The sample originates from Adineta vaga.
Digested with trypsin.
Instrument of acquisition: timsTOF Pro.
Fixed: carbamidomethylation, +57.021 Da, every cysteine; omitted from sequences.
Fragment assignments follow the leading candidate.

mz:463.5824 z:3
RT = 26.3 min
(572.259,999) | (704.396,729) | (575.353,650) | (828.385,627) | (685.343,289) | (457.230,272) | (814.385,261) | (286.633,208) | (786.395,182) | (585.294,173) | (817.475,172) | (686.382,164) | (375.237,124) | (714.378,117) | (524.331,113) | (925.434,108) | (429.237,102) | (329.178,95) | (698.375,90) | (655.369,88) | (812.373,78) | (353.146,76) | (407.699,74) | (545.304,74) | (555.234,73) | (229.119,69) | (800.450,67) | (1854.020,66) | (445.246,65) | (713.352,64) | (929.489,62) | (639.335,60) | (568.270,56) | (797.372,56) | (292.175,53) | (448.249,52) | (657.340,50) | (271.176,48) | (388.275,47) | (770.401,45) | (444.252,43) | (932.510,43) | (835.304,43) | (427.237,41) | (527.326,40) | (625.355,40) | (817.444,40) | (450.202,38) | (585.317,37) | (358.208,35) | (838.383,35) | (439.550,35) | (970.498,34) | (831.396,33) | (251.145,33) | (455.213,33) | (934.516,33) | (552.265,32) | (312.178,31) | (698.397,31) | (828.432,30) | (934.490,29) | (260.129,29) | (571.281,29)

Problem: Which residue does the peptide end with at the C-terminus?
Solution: It is arginine (R).

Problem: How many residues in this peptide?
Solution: Its length is 11 residues.

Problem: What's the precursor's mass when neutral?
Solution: Applying (m/z − 1.00728) × 3 yields 1387.725 Da.

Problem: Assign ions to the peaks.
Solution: b4 572.26; y6 704.40; y5 575.35; b5 685.34; b3 457.23; b6 814.39; b4²⁺ 286.63; a6 786.40; y7 817.48; y6-H2O 686.38; y3 375.24; a3 429.24; b6²⁺ 407.70; b4-NH3 555.23; b3²⁺ 229.12; y7-NH3 800.45; y4-NH3 445.25; a2 292.18; y2-NH3 271.18; y4-H2O 444.25; y8 932.51; y3-NH3 358.21

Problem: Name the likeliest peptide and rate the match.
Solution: {"RYHDIEISSIR": "99%"}